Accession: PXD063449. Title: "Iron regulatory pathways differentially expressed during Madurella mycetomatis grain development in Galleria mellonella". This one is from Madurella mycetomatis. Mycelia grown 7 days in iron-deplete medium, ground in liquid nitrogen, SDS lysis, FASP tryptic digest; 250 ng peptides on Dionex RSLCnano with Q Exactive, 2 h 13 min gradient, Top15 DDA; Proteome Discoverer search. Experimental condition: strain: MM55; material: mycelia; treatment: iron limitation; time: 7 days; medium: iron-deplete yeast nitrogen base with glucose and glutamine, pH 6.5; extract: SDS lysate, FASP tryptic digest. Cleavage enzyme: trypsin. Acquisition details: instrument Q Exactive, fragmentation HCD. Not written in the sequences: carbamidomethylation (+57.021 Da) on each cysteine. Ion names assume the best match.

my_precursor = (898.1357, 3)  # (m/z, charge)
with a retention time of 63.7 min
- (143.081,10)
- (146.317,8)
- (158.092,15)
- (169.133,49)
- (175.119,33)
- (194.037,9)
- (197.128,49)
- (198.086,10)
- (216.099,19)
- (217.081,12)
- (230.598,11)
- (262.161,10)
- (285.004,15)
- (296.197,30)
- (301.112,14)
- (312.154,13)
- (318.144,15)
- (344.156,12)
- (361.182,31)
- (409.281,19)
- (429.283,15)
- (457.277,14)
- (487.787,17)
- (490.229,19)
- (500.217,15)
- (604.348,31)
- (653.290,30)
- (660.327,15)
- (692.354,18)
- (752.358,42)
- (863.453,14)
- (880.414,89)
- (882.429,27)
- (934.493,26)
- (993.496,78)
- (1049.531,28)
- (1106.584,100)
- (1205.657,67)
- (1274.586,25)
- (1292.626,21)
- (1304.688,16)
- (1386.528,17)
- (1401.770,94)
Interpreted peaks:
175.119 → y1 +R
361.182 → y3 +GE
490.229 → y4 +E
653.290 → y5 +Y
752.358 → y6 +V
880.414 → y7 +Q
993.496 → y8 +I
1106.584 → y9 +L
1205.657 → y10 +V
1401.770 → y12 +PV
457.277 → b4
604.348 → b5 +F
863.453 → b8 +STA
934.493 → b9 +A
1049.531 → b10 +D
158.092 → y1-NH3
344.156 → y3-NH3
318.144 → y5-H2O 2+
1274.586 → b12-NH3
429.283 → a4
143.081 → int(AA)
169.133 → int(PV-CO)
197.128 → int(PV)
198.086 → int(SQ-H2O)
216.099 → int(SQ)
296.197 → int(PVV)
301.112 → int(ADN)
409.281 → int(PVVL)
Likeliest peptide: KSQIFSTAADNQPVVLIQVYEGER
Conf.: high, 99%
Precursor error: -0.6 ppm
Bonds covered: 15 of 23
Protein match: Endoplasmic reticulum chaperone BiP (MMYC01_200047, A0A150ASS0)
Residues: 456-479
Species: Madurella mycetomatis
Residues the ladder does not order: K1-I4, S6-A8, N11-Q12, P13-V14, G22-E23